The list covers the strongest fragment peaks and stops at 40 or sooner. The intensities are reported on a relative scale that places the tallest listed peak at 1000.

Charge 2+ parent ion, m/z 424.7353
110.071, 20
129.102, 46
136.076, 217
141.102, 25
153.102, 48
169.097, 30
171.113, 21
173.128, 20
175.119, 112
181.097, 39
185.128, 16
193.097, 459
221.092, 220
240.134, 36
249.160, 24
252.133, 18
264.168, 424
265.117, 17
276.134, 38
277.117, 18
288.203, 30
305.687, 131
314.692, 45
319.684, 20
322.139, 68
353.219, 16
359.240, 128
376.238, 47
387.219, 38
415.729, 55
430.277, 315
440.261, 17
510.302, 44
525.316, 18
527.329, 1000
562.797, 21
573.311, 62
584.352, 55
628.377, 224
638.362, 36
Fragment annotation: 175.119 -> y1; 288.203 -> y2; 359.240 -> y3; 430.277 -> y4; 527.329 -> y5; 264.168 -> y5++; 628.377 -> y6; 314.692 -> y6++; 221.092 -> b2; 322.139 -> b3; 510.302 -> y5-NH3; 305.687 -> y6-H2O++; 387.219 -> y7-H2O++; 193.097 -> a2; 415.729 -> prec-H2O++; 141.102 -> int. PA-CO; 169.097 -> int. PA; 185.128 -> int. AI; 240.134 -> int. PAA; 265.117 -> int. YT; 353.219 -> int. PAAI; 136.076 -> Y immonium
Possible peptides:
1) GYTPAAIR	99%
Mods: none | Formula: C38H61N11O11 | Theoretical neutral mass: 847.4552 Da | Explained intensity: 87% | Cleavages seen: 6 of 7 | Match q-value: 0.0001 | Neutral mass: 847.456 Da | Order not shown by the fragments: G1-Y2

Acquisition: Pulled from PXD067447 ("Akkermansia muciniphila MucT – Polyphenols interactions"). Sampled organism(s): Akkermansia muciniphila ATCC BAA-835. Recorded for this sample: strain: MucT (ATCC BAA-835); material: cells; medium: basal medium; treatment: vehicle control; time: 21 h. Digestion enzyme: trypsin. Peptides were fragmented with HCD and the spectra were recorded on Orbitrap Exploris 480.